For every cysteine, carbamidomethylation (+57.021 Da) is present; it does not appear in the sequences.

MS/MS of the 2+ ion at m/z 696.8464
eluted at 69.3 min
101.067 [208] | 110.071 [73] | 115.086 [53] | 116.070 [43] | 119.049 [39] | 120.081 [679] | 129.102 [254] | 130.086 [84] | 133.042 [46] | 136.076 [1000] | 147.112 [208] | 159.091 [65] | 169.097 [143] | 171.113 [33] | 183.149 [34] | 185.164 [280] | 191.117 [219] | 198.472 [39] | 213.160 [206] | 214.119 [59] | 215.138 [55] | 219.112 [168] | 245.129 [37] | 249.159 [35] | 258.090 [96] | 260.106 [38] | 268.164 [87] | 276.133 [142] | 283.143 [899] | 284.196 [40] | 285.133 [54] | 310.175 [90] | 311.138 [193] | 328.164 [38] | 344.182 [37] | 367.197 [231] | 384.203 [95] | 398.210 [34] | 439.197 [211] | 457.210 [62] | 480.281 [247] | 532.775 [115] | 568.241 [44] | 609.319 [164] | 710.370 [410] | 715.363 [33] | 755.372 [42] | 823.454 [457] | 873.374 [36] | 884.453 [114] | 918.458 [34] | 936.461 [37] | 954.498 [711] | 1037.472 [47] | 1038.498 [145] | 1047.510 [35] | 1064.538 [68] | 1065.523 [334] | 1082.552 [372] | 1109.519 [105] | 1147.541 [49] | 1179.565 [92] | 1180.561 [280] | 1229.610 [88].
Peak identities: 120.081 is Imm-F; 129.102 is y1-H2O; 130.086 is y1-NH3; 136.076 is Imm-Y; 147.112 is y1; 171.113 is internal LG; 215.138 is internal LT; 245.129 is internal ML; 260.106 is internal QM; 276.133 is internal FQ; 283.143 is a2; 310.175 is y2; 311.138 is b2; 344.182 is internal LTE; 367.197 is y3; 439.197 is b3; 480.281 is y4; 532.775 is y9-H2O++; 609.319 is y5; 710.370 is y6; 823.454 is y7; 954.498 is y8; 1064.538 is y9-H2O; 1082.552 is y9; 1229.610 is y10
Peptide call: YFQMLTELGYK (secure, 99%)
Calculated monoisotopic mass: 1391.6795 Da
Precursor mass error: -0.9 ppm
Matched intensity: 65%
Backbone bonds with an ion: 10 of 10
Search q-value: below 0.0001
Protein match: 2-isopropylmalate synthase (SMACR_05453, A0A8S8ZLV2)
Observed mass: 1391.678 Da

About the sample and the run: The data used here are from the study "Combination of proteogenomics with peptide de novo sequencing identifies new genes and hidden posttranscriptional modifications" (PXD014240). Sampled organism(s): Sordaria macrospora. Cleaved with trypsin.